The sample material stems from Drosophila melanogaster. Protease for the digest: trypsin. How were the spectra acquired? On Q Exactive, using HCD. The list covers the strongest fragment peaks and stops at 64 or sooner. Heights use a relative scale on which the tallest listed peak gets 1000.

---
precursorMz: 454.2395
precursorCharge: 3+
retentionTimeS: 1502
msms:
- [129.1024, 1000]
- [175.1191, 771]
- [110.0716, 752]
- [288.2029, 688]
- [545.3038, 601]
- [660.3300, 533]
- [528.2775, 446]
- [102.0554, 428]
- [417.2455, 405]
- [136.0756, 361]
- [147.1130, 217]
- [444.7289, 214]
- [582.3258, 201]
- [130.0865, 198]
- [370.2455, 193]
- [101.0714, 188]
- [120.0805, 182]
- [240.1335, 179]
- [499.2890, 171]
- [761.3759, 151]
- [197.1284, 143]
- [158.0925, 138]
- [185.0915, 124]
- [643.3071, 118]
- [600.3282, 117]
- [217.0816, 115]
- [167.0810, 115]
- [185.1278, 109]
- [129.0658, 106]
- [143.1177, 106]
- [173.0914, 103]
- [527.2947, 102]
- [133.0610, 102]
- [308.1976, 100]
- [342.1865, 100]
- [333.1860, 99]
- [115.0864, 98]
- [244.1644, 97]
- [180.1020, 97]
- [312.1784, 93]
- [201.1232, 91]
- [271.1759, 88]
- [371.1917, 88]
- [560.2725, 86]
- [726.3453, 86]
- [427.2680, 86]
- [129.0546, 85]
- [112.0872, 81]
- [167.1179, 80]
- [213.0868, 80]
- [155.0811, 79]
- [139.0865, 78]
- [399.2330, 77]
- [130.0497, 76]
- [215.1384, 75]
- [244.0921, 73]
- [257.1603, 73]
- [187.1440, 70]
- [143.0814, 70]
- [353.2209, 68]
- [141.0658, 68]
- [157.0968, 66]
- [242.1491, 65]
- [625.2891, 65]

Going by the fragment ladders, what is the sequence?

Precursor record: m/z 454.2395 | charge 3+ | neutral mass 1359.697 Da.

y ladder from the C-terminus, baseline water + proton = 19.018:
y1 175.1191: +156.1013 = R
y2 288.2029: +113.0838 = L/I
y3 417.2455: +129.0426 = E
y4 545.3038: +128.0583 = Q
y5 660.3300: +115.0262 = D
y6 761.3759: +101.0459 = T
What is left from the last y ion to MH+: 599.33 = a gap of unknown composition

In the b series, reading runs from the N-terminus and begins at a proton (1.007):
b2 257.1603: +256.1530 = a gap (could be K + Q, in either order)
b3 370.2455: +113.0852 = L/I
b4 499.2890: +129.0435 = E
b5 600.3282: +101.0392 = T

The steps fix [256.1530]LETTDQELR, where a mass stands for residues that they leave open. I and L are not distinguished.

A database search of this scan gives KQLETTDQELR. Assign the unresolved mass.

KQ weighs 256.154, for the gap of 256.1530.
Whole peptide: calculated 1359.699 Da, measured 1359.697.

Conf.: 0.99
Fragment annotation: y1 at 175.1191 | y2 at 288.2029 | y3 at 417.2455 | y4 at 545.3038 | y5 at 660.3300 | y6 at 761.3759 | b2 at 257.1603 | b3 at 370.2455 | b4 at 499.2890 | b5 at 600.3282 | y1-NH3 at 158.0925 | y2-NH3 at 271.1759 | y3-H2O at 399.2330 | y4-H2O at 527.2947 | y4-NH3 at 528.2775 | y5-NH3 at 643.3071 | b2-NH3 at 240.1335 | b2-H2O 2+ at 120.0805 | b3-NH3 at 353.2209 | b5-H2O at 582.3258 | b6-H2O 2+ at 342.1865 | int(TD) at 217.0816 | int(QL) at 242.1491 | int(DQ) at 244.0921 | int(QLE) at 371.1917 | imm. Q at 101.0714 | imm. E at 102.0554 | imm. R-NH3 at 112.0872